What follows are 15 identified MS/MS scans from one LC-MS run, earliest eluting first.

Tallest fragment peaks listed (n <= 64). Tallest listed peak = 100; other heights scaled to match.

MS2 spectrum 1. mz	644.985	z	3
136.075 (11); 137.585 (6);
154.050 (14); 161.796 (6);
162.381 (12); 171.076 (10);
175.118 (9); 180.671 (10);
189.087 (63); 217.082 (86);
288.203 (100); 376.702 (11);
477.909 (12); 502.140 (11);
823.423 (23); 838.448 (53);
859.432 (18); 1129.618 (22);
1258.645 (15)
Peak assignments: 175.118 = y1+ +R, 288.203 = y2+ +L, 838.448 = y7+, 1129.618 = y9+ +YK, 1258.645 = y10+ +E, 823.423 = y15++, 217.082 = b2+ +SE, 189.087 = a2+, 136.075 = imm Y
Putative peptide: SEASGSGVEYKAQHVDLR, 0.90
Calculated mass: 1931.9337 Da | Share of listed intensity explained: 78% | Organism: Salmo salar | Observed mass: 1931.933 Da

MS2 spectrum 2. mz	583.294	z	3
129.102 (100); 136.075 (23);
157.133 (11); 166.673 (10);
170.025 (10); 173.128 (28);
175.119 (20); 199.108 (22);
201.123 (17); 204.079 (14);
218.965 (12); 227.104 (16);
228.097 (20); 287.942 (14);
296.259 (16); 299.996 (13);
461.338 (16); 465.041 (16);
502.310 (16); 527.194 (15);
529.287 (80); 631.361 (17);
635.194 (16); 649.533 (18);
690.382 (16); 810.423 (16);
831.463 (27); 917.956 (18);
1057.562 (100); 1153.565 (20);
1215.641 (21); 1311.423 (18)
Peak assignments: 175.119 = y1+ +R, 502.310 = y4+ +QAK, 631.361 = y5+ +E, 831.463 = y7+ +SI, 1057.562 = y9+ +PE, 529.287 = y9++, 1215.641 = y11+ +GT, 204.079 = a2+
Putative peptide: AC[Carbamidomethyl]SLTGTPESIEQAKR, 0.90
Calculated mass: 1746.8570 Da | Share of listed intensity explained: 38% | Organism: Salmo salar | Observed mass: 1746.860 Da

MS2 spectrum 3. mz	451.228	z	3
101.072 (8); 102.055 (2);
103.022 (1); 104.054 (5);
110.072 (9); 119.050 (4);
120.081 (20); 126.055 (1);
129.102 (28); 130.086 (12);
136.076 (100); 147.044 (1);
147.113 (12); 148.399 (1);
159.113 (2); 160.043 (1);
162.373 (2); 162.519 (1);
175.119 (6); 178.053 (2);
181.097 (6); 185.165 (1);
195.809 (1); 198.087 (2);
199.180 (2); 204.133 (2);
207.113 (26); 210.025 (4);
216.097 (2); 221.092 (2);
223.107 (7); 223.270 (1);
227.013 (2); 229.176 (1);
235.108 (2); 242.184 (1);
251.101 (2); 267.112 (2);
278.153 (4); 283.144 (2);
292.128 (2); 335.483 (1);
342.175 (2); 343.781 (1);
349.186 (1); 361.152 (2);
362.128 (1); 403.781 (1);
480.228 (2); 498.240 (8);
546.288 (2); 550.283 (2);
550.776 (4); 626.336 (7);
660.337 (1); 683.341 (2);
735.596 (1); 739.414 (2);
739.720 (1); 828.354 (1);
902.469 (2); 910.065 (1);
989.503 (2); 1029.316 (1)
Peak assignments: 147.113 = y1+ +K, 278.153 = y2+ +M, 498.240 = y4+ +GY, 626.336 = y5+ +K, 739.414 = y6+ +I, 902.469 = y7+ +Y, 989.503 = y8+ +S, 235.108 = b2+ +AY, 129.102 = y1-H2O+, 130.086 = y1-NH3+, 480.228 = y4-H2O+, 550.283 = y9-H2O++, 550.776 = y9-NH3++, 207.113 = a2+, 198.087 = int. QS-H2O, 216.097 = int. QS, 221.092 = int. GY, 223.107 = int. SY-CO, 242.184 = int. IK, 251.101 = int. SY, 292.128 = int. YQ, 349.186 = int. KGY, 101.072 = imm Q, 104.054 = imm M, 136.076 = imm Y
Putative peptide: AYQSYIKGYMK, 0.99
Calculated mass: 1350.6642 Da | Share of listed intensity explained: 72% | Organism: Salmo salar | Observed mass: 1350.662 Da

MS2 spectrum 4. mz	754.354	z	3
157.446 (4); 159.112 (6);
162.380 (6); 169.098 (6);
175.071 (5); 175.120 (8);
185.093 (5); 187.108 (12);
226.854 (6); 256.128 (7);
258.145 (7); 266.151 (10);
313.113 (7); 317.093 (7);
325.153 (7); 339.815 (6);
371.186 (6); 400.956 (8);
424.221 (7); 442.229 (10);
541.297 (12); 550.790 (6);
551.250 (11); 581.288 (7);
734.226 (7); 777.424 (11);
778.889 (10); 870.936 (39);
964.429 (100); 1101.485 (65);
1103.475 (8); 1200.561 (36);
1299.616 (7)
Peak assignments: 175.120 = y1+ +R, 964.429 = y8+, 1101.485 = y9+ +H, 551.250 = y9++, 1200.561 = y10+ +V, 1299.616 = y11+ +V, 778.889 = y14++ +VSA, 870.936 = y16++ +PS, 187.108 = b2+ +VS, 169.098 = b2-H2O+, 256.128 = b3-H2O+, 159.112 = a2+, 175.071 = int. SS, 185.093 = int. PS, 258.145 = int. VSA, 442.229 = int. PSVSA, 541.297 = int. PSVSAV
Putative peptide: VSSSC[Carbamidomethyl]PSVSAVVHPC[Carbamidomethyl]ASNPYR, 0.90
Calculated mass: 2260.0365 Da | Share of listed intensity explained: 75% | Organism: Salmo salar | Observed mass: 2260.040 Da

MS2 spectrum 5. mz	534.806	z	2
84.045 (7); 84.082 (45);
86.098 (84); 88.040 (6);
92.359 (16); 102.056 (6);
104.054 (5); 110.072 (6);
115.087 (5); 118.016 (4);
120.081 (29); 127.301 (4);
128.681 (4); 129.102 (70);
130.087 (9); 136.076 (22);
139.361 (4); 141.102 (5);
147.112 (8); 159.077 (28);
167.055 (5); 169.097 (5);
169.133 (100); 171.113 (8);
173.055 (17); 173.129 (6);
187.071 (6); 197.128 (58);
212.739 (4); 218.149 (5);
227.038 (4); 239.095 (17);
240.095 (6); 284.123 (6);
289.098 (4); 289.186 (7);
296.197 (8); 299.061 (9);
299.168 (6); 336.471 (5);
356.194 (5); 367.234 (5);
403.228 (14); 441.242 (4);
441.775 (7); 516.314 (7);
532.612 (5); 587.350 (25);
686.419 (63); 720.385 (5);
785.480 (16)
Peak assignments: 147.112 = y1+ +K, 218.149 = y2+ +A, 289.186 = y3+ +A, 403.228 = y4+ +N, 516.314 = y5+ +I, 587.350 = y6+ +A, 686.419 = y7+ +V, 785.480 = y8+ +V, 441.775 = y9++ +P, 187.071 = b2+ +DA, 284.123 = b3+ +P, 129.102 = y1-H2O+, 130.087 = y1-NH3+, 88.040 = a1+, 159.077 = a2+, 296.197 = int. PVV, 299.168 = int. AIN, 367.234 = int. APVV, 84.082 = imm K-NH3, 86.098 = imm L/I
Putative peptide: DAPVVAINAAK, 0.99
Calculated mass: 1067.5975 Da | Share of listed intensity explained: 53% | Observed mass: 1067.597 Da

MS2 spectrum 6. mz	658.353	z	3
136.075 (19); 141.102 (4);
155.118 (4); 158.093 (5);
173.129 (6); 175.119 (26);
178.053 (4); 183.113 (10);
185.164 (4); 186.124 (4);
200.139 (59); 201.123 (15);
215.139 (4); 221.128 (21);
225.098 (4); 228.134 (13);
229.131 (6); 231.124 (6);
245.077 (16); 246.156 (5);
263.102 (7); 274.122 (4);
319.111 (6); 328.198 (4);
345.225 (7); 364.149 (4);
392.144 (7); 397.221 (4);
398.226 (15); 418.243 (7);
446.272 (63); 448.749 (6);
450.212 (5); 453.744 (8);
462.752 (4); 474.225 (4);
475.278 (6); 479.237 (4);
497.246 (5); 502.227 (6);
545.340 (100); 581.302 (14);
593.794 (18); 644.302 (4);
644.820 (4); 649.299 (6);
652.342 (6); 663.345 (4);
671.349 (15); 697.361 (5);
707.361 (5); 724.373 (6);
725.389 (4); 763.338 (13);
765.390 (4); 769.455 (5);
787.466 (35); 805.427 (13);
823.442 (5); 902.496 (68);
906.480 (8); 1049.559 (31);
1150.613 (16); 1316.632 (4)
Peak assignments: 175.119 = y1+ +R, 246.156 = y2+ +A, 345.225 = y3+ +V, 446.272 = y4+ +T, 545.340 = y5+ +V, 787.466 = y7+ +EI, 902.496 = y8+ +D, 1049.559 = y9+ +F, 1150.613 = y10+ +T, 228.134 = b2+ +NI, 724.373 = b7+, 823.442 = b8+ +V, 462.752 = b9++ +T, 593.794 = b11++ +FD, 158.093 = y1-NH3+, 229.131 = y2-NH3+, 328.198 = y3-NH3+, 769.455 = y7-H2O+, 475.278 = b4-H2O+, 805.427 = b8-H2O+, 906.480 = b9-H2O+, 453.744 = b9-H2O++, 200.139 = a2+, 652.342 = p-H2O+++, 173.129 = int. VT-CO, 183.113 = int. VT-H2O, 201.123 = int. VT, 225.098 = int. HS, 245.077 = int. DE, 263.102 = int. FD, 364.149 = int. TFD, 392.144 = int. FDE
Putative peptide: NIKHSGSVTFDEIVTVAR, 0.99
Calculated mass: 1972.0378 Da | Share of listed intensity explained: 73% | Observed mass: 1972.037 Da

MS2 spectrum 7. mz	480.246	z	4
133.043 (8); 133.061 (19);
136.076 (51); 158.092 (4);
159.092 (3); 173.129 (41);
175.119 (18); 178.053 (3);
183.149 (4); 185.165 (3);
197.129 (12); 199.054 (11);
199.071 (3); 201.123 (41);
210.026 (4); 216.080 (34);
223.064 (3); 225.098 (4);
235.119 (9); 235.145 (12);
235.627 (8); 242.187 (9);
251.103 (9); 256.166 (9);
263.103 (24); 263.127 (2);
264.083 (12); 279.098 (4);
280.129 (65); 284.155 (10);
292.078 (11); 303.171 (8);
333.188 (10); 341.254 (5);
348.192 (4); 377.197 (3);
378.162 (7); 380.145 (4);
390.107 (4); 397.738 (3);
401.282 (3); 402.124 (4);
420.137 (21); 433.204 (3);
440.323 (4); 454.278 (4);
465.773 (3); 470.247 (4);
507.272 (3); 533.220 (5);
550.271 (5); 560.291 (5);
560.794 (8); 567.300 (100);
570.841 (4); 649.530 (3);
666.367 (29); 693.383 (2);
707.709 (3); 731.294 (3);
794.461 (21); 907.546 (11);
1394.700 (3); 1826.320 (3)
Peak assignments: 175.119 = y1+ +R, 333.188 = y3+ +SA, 470.247 = y4+ +H, 235.627 = y4++, 567.300 = y5+ +P, 284.155 = y5++, 666.367 = y6+ +V, 794.461 = y7+ +K, 397.738 = y7++, 907.546 = y8+ +I, 454.278 = y8++, 693.383 = y12++, 292.078 = b2+ +C[Carbamidomethyl]M, 420.137 = b3+ +Q, 533.220 = b4+ +L, 158.092 = y1-NH3+, 550.271 = y5-NH3+, 402.124 = b3-H2O+, 133.043 = a1+, 264.083 = a2+, 197.129 = int. VP, 225.098 = int. HS, 235.119 = int. PH, 242.187 = int. IK, 251.103 = int. DY-CO, 279.098 = int. DY, 341.254 = int. VIK, 380.145 = int. TDY, 440.323 = int. VIKV, 136.076 = imm Y
Putative peptide: C[Carbamidomethyl]MQLTDYVIKVPHSAR, 0.99
Calculated mass: 1916.9601 Da | Share of listed intensity explained: 53% | Observed mass: 1916.955 Da

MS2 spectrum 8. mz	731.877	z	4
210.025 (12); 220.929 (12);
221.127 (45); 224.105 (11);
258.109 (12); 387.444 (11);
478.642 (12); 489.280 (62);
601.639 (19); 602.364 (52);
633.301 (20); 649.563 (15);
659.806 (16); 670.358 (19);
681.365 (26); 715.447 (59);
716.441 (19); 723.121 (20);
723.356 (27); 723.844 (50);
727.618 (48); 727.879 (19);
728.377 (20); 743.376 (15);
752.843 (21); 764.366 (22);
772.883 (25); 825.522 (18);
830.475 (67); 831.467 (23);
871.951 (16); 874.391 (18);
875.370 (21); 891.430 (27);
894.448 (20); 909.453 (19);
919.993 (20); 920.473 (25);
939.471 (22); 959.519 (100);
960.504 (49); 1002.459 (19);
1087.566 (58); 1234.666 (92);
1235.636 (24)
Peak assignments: 489.280 = y4+, 602.364 = y5+ +L, 715.447 = y6+ +L, 830.475 = y7+ +D, 959.519 = y8+ +E, 681.365 = b7-NH3+, 659.806 = b13-NH3++, 772.883 = b15-H2O++, 727.618 = p-NH3++++, 258.109 = int. QE
Putative peptide: QALKDAAVDHGNDQVKFQEDLLNISR, 0.90
Calculated mass: 2923.4788 Da | Share of listed intensity explained: 35% | Organism: Salmo salar | Observed mass: 2923.479 Da

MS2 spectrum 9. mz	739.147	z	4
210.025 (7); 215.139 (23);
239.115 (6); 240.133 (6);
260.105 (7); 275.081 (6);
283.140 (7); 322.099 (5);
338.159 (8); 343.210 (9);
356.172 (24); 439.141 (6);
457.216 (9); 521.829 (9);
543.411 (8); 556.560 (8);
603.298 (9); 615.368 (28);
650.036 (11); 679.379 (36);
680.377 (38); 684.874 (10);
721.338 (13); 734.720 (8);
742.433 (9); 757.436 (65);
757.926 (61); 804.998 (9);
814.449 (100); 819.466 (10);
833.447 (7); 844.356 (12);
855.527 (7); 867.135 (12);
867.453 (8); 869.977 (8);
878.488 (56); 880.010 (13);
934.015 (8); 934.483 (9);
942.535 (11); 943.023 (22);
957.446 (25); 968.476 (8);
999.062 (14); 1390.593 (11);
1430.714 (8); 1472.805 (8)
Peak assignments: 343.210 = y3+ +PAR, 521.829 = y9++, 679.379 = y12++ +EGE, 757.436 = y14++ +GV, 814.449 = y15++ +N, 878.488 = y16++ +K, 942.535 = y17++ +Q, 999.062 = y18++ +L, 356.172 = b3+ +FAH, 457.216 = b4+ +T, 844.356 = b8+, 957.446 = b9+ +L, 742.433 = y6-NH3+, 855.527 = y7-NH3+, 869.977 = y16-NH3++, 934.015 = y17-NH3++, 338.159 = b3-H2O+, 239.115 = int. HT
Putative peptide: FAHTNSGELLQKNGVEGEGIILFRPAR, 0.90
Calculated mass: 2952.5570 Da | Share of listed intensity explained: 52% | Organism: Salmo salar | Observed mass: 2952.559 Da

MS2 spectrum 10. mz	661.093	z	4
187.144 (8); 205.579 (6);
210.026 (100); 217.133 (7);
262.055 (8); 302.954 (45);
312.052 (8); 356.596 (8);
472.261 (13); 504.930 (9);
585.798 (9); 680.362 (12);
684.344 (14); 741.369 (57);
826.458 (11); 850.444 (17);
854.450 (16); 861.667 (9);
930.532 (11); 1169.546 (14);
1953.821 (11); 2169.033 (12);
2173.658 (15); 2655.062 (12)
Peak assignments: 930.532 = y8+, 680.362 = y12++, 472.261 = b4+, 684.344 = b6+ +PD, 741.369 = b7+ +G, 854.450 = b8+ +L, 1169.546 = b11+ +AED, 826.458 = a8+
Putative peptide: ARPFPDGLAEDIEKGDVSARQELK, 0.90
Calculated mass: 2640.3507 Da | Share of listed intensity explained: 34% | Organism: Salmo salar | Observed mass: 2640.343 Da

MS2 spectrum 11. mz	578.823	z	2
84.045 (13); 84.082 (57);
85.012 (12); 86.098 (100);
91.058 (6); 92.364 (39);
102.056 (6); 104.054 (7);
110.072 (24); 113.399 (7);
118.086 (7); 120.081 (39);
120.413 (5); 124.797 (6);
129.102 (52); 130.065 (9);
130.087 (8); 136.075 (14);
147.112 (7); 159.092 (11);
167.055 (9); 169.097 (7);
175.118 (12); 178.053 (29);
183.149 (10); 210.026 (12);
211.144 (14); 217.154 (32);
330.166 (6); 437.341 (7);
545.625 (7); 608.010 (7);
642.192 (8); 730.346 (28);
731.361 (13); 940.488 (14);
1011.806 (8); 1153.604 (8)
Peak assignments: 118.086 = y1+ +V, 217.154 = y2+ +V, 730.346 = b6+, 940.488 = b8+ +PL, 84.045 = imm E-H2O, 84.082 = imm K-NH3, 86.098 = imm L/I, 102.056 = imm E, 159.092 = imm W
Putative peptide: KQSEWAPLVV, 0.90
Calculated mass: 1155.6288 Da | Share of listed intensity explained: 41% | Observed mass: 1155.631 Da

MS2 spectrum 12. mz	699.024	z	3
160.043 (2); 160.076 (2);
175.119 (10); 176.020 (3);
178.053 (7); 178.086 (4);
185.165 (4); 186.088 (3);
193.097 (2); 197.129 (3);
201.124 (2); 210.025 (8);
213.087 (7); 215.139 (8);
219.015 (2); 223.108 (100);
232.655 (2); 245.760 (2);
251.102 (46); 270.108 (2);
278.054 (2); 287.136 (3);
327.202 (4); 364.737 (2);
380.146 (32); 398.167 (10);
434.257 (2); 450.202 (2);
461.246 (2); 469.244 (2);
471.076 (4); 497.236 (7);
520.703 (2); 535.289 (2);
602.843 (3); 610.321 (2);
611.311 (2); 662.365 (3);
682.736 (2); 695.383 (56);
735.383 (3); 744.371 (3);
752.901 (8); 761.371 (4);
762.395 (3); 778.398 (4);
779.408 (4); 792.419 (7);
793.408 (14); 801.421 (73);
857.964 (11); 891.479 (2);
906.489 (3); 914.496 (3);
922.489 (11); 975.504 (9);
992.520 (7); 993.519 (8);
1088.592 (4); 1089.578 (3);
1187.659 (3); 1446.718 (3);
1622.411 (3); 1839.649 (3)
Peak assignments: 434.257 = y4+, 662.365 = y6+ +VE, 793.408 = y7+ +M, 906.489 = y8+ +L, 993.519 = y9+ +S, 327.202 = b3+ +LVN, 975.504 = y9-H2O+, 185.165 = a2+
Putative peptide: LVNVSNASETSSLMVESVTK, 0.90; or SYELPDGQVITIGNERFR at M+1, 0.05
The fragments do not clearly separate these candidates.
Calculated mass: 2094.0515 Da | Share of listed intensity explained: 8% | Organism: Salmo salar | Observed mass: 2094.050 Da

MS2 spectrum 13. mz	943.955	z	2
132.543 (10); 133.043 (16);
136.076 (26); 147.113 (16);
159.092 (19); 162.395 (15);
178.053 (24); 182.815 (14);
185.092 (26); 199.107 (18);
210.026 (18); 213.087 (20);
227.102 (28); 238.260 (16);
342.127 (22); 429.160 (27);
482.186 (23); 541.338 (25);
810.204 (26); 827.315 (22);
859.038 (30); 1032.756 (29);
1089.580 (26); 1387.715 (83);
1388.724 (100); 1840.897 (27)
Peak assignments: 147.113 = y1+ +K, 1089.580 = y9+, 1387.715 = y12+ +PNS, 185.092 = b2+ +SP, 429.160 = b4+ +ED, 482.186 = b5-H2O+, 342.127 = int. PED, 1388.724 = y12+ 13C
Putative peptide: SPEDAPNSPDVLEIEFK, 0.90
Calculated mass: 1885.8945 Da | Share of listed intensity explained: 46% | Organism: Salmo salar | Observed mass: 1885.895 Da

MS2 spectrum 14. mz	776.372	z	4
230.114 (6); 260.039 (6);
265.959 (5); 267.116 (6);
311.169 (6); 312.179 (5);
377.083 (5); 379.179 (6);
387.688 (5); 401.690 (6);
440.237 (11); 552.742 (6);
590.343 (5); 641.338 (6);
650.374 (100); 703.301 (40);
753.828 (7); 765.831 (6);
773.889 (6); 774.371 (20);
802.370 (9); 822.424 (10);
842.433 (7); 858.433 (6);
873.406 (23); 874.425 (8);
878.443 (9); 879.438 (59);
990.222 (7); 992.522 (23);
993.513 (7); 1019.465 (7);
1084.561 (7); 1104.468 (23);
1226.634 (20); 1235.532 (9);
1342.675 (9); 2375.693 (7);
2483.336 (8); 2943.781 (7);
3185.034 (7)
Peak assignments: 312.179 = y2+ +HR, 440.237 = y3+ +Q, 650.374 = y5+ +PI, 822.424 = y7+ +GD, 879.438 = y8+ +G, 992.522 = y9+ +L, 1226.634 = y11+ +SF, 842.433 = y15++, 703.301 = b6+, 802.370 = b7+ +V, 401.690 = b7++, 873.406 = b8+ +A, 1104.468 = b10+ +C[Carbamidomethyl]A, 552.742 = b10++, 1235.532 = b11+ +M, 774.371 = a7+, 230.114 = int. TQ
Putative peptide: SSRDEQVAC[Carbamidomethyl]AMLATQLDSFLGGDPIQHR, 0.90
Calculated mass: 3101.4659 Da | Share of listed intensity explained: 70% | Organism: Salmo salar | Observed mass: 3101.459 Da

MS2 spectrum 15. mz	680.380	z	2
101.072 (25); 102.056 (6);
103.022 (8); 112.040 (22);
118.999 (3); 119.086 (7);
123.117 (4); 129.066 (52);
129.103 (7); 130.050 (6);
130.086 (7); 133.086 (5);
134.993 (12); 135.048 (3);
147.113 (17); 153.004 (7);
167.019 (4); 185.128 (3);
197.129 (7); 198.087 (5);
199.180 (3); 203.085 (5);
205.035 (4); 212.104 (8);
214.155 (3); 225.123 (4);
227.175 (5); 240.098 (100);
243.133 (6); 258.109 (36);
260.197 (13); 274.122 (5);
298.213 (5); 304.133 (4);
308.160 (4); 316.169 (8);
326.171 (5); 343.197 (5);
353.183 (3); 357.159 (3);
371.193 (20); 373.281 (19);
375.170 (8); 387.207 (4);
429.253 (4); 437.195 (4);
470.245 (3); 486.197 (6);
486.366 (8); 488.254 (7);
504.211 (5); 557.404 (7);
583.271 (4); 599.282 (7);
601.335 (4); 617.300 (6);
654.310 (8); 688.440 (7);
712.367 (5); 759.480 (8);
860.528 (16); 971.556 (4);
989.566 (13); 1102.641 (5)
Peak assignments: 147.113 = y1+ +K, 260.197 = y2+ +L, 373.281 = y3+ +L, 486.366 = y4+ +I, 557.404 = y5+ +A, 688.440 = y6+ +M, 759.480 = y7+ +A, 860.528 = y8+ +T, 989.566 = y9+ +E, 130.050 = b1+ +[Acetyl]-S, 258.109 = b2+ +Q, 371.193 = b3+ +L, 129.103 = y1-H2O+, 130.086 = y1-NH3+, 971.556 = y9-H2O+, 240.098 = b2-H2O+, 353.183 = b3-H2O+, 583.271 = b5-H2O+, 654.310 = b6-H2O+, 102.056 = a1+, 343.197 = a3+, 185.128 = int. AI, 199.180 = int. IL-CO, 203.085 = int. AM, 225.123 = int. LE-H2O, 227.175 = int. IL, 243.133 = int. LE, 274.122 = int. AMA, 298.213 = int. AIL, 304.133 = int. TAM, 316.169 = int. MAI, 375.170 = int. TAMA, 387.207 = int. AMAI, 429.253 = int. MAIL, 101.072 = imm Q
Putative peptide: [Acetyl]-SQLETAMAILLK, 0.99
Calculated mass: 1358.7479 Da | Share of listed intensity explained: 65% | Organism: Salmo salar | Observed mass: 1358.745 Da

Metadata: Organism of origin: Salmo salar. Sample conditions: material: skin mucus; time: 7 weeks of feeding. The proteins underwent trypsin digestion. The mass spectrometer used was Q Exactive, with HCD as the fragmentation method.